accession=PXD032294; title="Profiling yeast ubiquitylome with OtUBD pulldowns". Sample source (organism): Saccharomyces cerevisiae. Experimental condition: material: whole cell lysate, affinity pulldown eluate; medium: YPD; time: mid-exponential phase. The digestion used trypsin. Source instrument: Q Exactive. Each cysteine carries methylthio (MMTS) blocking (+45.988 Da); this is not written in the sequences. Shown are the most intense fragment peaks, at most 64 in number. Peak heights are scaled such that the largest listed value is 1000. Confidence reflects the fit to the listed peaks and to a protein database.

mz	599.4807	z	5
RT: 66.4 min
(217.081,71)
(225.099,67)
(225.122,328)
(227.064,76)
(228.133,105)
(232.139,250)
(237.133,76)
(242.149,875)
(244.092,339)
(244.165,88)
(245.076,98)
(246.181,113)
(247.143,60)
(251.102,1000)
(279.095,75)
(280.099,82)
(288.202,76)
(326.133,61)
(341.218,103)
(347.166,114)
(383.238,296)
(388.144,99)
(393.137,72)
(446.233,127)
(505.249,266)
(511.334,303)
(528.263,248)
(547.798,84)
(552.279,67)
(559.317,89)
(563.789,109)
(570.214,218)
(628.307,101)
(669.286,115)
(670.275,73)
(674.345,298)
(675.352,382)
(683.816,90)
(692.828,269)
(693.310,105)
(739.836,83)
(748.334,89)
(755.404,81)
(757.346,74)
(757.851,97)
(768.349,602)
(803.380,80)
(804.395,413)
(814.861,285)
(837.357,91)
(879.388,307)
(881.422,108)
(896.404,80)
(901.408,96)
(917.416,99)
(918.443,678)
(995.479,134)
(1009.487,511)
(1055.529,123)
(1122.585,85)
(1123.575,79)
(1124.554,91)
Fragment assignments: y2 at 246.181 | y3 at 383.238 | y4 at 511.334 | y6 at 755.404 | y8 at 1055.529 | y8++ at 528.263 | y9++ at 563.789 | y10++ at 628.307 | y11++ at 692.828 | y12++ at 757.346 | y13++ at 814.861 | y14++ at 879.388 | b2 at 242.149 | b3 at 341.218 | b9 at 1009.487 | b9++ at 505.249 | b10 at 1122.585 | y11-H2O++ at 683.816 | y12-H2O++ at 748.334 | b2-NH3 at 225.122 | y12++ M+1 at 757.851
First choice: LQVVSHETDINEDEEEAHYEDKHVK
Est. probability: 99%
Mods: none
Precursor error: -0.5 ppm
Intensity explained: 40%
Bonds covered: 15 of 24
From protein: Lysine-specific permease (LYP1, P32487)
Taxon: Saccharomyces cerevisiae
Neutral mass: 2992.367 Da
Residues whose order the peaks leave open: L1-Q2, V4-D9, H18-Y19, E20-D21, V24-K25